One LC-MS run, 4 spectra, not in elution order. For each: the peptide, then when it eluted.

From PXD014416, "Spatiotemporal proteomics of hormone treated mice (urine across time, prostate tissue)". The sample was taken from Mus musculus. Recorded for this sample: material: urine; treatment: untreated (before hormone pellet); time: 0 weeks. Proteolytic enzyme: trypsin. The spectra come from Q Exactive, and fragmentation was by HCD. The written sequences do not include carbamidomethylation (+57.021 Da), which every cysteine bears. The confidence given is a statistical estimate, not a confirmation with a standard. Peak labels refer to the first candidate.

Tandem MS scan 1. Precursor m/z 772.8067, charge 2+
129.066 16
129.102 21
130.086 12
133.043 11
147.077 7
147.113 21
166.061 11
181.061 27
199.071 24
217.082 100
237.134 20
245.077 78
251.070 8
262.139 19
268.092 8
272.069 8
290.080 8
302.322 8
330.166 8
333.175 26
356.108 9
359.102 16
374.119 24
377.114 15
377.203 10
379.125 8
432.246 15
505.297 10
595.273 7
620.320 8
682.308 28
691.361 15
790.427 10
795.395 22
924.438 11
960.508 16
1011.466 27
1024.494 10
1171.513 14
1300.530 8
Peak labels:
147.113,y1
262.139,y2
333.175,y3
432.246,y4
595.273,y5
682.308,y6
795.395,y7
924.438,y8
1011.466,y9
1171.513,y10
1300.530,y11
245.077,b2
374.119,b3
129.102,y1-H2O
130.086,y1-NH3
356.108,b3-H2O
217.082,a2
251.070,internal-SM[Dioxidation]
272.069,internal-EC-H2O
290.080,internal-EC
330.166,internal-SEL
359.102,internal-ECS-H2O
377.114,internal-ECS
133.043,imm. C(cam)
Best candidate: DEECSELSM[Dioxidation]VADK (confidence 90%)
Eluted at 44.2 min

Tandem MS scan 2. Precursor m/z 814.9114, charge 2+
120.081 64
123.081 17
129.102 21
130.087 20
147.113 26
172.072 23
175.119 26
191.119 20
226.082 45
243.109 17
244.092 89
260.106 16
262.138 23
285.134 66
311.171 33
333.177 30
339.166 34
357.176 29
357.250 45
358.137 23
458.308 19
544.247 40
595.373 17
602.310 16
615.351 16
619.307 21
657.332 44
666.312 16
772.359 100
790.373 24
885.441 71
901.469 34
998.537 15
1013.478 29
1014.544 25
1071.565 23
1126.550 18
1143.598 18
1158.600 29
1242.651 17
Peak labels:
147.113,y1
357.250,y3
901.469,y8
1014.544,y9
1071.565,y10
1158.600,y11
172.072,b2
243.109,b3
358.137,b4
129.102,y1-H2O
130.087,y1-NH3
226.082,b3-NH3
244.092,internal-GAD
357.176,internal-GADL
Best candidate: NGADLSGITEENAPLK (confidence 99%)
Eluted at 54.3 min

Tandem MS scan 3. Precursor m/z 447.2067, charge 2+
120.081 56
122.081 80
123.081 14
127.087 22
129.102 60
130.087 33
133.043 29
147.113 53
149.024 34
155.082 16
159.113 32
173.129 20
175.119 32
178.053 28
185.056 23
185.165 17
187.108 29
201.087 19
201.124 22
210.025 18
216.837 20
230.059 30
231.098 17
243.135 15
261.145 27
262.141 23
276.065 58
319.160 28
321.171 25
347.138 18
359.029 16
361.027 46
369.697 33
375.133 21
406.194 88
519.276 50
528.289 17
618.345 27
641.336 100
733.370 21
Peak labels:
147.113,y1
262.141,y2
319.160,y3
406.194,y4
519.276,y5
618.345,y6
733.370,y7
276.065,b2
375.133,b3
129.102,y1-H2O
130.087,y1-NH3
133.043,a1
347.138,a3
Best candidate: CDVISGDK (confidence 99%)
Eluted at 17.1 min

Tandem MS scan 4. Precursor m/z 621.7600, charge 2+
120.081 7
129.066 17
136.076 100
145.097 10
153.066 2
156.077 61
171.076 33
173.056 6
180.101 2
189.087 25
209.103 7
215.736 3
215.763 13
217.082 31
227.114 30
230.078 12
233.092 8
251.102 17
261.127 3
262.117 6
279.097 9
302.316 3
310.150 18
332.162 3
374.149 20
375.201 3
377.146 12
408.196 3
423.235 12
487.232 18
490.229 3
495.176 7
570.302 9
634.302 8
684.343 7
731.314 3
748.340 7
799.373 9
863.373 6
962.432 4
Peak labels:
156.077,y1
227.114,y2
374.149,y3
487.232,y4
634.302,y5
748.340,y6
863.373,y7
217.082,b2
495.176,b4
209.103,y2-H2O
310.150,y3-CH4SO
423.235,y4-CH4SO
570.302,y5-CH4SO
684.343,y6-CH4SO
731.314,y6-NH3
799.373,y7-CH4SO
962.432,y8-CH4SO
189.087,a2
230.078,internal-DN
251.102,internal-DY-CO
261.127,internal-LM[Oxidation]
262.117,internal-NF
279.097,internal-DY
332.162,internal-LM[Oxidation]A
375.201,internal-NFL
377.146,internal-DNF
408.196,internal-FLM[Oxidation]
490.229,internal-DNFL
120.081,imm. F
136.076,imm. Y
Best candidate: TDYDNFLM[Oxidation]AH (confidence 99%)
Eluted at 56.8 min